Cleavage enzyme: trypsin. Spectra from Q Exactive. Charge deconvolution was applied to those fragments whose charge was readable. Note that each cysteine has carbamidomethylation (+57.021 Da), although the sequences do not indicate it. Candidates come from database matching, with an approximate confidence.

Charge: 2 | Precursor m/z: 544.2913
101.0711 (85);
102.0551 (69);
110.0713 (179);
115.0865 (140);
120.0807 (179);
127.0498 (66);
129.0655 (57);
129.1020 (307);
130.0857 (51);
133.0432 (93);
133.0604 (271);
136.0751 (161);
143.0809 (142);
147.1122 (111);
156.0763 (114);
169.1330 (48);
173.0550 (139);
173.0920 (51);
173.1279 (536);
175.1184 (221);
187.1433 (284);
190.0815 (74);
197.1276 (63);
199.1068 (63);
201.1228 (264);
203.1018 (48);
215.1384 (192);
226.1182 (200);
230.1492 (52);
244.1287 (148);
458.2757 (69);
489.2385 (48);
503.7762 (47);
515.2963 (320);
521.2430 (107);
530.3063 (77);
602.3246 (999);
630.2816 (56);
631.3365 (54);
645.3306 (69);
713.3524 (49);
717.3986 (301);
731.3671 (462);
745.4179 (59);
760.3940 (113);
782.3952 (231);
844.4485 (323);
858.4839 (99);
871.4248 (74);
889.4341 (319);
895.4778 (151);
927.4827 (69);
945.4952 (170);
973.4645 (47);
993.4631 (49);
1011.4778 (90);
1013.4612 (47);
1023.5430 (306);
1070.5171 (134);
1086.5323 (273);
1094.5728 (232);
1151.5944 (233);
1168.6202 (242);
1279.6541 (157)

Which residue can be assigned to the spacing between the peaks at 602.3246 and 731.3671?
Gap of 129.0425 observed, consistent with residue mass 129.0426 for glutamate (E).

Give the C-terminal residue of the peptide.
That is arginine (R).

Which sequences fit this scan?
TIAAELAENR
Probability correct: 99%
Lower-ranked matches: nothing close

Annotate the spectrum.
y_5 at 602.3246; y_6 at 731.3671; a_2 at 187.1433; y_1 at 175.1184; b_2 at 215.1384; imm. E at 102.0551; b_2-H2O at 197.1276; y_6-H2O at 713.3524; y_4 at 489.2385

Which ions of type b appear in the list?
b2.